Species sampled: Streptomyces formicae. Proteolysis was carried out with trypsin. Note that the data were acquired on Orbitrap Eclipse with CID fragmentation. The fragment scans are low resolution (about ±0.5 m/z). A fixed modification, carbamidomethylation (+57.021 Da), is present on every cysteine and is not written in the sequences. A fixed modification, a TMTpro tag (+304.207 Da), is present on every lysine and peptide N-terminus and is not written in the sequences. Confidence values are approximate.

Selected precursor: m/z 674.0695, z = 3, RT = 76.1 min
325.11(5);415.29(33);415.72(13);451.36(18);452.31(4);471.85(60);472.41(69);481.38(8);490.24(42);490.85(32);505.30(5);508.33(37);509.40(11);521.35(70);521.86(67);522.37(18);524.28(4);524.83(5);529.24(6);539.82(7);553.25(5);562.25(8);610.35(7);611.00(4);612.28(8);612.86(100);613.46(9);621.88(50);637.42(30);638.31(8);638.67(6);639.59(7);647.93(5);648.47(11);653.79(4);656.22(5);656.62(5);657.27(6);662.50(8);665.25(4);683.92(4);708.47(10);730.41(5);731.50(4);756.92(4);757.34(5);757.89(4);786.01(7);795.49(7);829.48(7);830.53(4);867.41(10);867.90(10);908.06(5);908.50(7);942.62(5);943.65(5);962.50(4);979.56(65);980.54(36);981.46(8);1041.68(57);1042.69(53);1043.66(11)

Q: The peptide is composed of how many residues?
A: Number of residues: 15.

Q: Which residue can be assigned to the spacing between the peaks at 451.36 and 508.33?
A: Taking the difference yields 56.97, in agreement with glycine (G), residue mass 57.02.

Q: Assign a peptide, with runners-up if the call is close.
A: VSPAAVLVPSSAEGK (almost certain)

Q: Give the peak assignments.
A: y1 at 451.36, y2 at 508.33, y3 at 637.42, y4 at 708.47, y5 at 795.49, y7 at 979.56, y7(2+) at 490.24, y8(2+) at 539.82, b5 at 730.41, b6 at 829.48, b7 at 942.62, b7(2+) at 471.85, b8 at 1041.68, b8(2+) at 521.35, b10(2+) at 613.46, y7-17 at 962.50, y7-18(2+) at 481.38, y1 isotope at 452.31, y2 isotope at 509.40, y3 isotope at 638.31, b6 isotope at 830.53, y7 isotope at 980.54

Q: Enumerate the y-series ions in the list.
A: y1, y2, y3, y4, y5, y7 and y8.